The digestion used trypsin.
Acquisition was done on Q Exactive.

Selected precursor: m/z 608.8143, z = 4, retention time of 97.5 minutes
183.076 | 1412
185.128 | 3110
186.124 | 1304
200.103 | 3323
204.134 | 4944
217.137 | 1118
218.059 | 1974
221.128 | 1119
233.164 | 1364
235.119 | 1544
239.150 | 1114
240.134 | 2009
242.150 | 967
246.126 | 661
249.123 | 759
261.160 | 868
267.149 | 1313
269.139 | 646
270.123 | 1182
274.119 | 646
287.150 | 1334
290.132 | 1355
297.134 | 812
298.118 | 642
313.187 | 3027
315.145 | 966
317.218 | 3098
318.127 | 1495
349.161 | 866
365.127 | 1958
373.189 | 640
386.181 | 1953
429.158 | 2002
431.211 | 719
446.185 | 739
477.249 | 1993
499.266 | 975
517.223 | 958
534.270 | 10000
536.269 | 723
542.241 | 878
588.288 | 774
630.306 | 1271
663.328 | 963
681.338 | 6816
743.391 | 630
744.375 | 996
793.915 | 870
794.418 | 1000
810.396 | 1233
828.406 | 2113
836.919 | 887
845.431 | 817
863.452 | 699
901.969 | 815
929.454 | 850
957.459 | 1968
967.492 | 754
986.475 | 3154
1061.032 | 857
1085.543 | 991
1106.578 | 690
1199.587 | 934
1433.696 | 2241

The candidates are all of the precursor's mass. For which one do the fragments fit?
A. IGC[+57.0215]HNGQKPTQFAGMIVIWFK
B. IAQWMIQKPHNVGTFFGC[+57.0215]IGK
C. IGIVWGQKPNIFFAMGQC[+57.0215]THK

Choice B (IAQWMIQKPHNVGTFFGC[+57.0215]IGK).

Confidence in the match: almost certain
Peaks accounted for:
y(5): 534.27
y(6): 681.34
y(2): 204.13
internal AQ: 200.10
y(9): 986.48
b(2): 185.13
y(3): 317.22
b(3): 313.19
y(13): 1433.70
y(7): 828.41
y(4): 477.25
internal GC[+57.0215]: 218.06
internal FGC[+57.0215]: 365.13
internal AQW: 386.18
internal PH: 235.12
internal WM: 318.13
internal WM-CO: 290.13
internal QW-CO: 287.15
y(2)-H2O: 186.12
b(5): 630.31
internal TF-CO: 221.13
b(14)-H2O^2+ 13C: 794.42
y(10): 1085.54
b(4): 499.27
internal IQ: 242.15
internal QW: 315.15
internal AQWM: 517.22
y(11): 1199.59
y(15)-NH3^2+: 836.92
b(14)-H2O^2+: 793.92
internal PHN: 349.16
y(8): 929.45
y(15)^2+: 845.43
y(16)^2+: 901.97
internal TF: 249.12
y(17)^2+: 967.49
internal QWM: 446.19
internal WMI: 431.21
internal C[+57.0215]I-CO: 246.13
internal C[+57.0215]I: 274.12
internal MIQ: 373.19
b(6): 743.39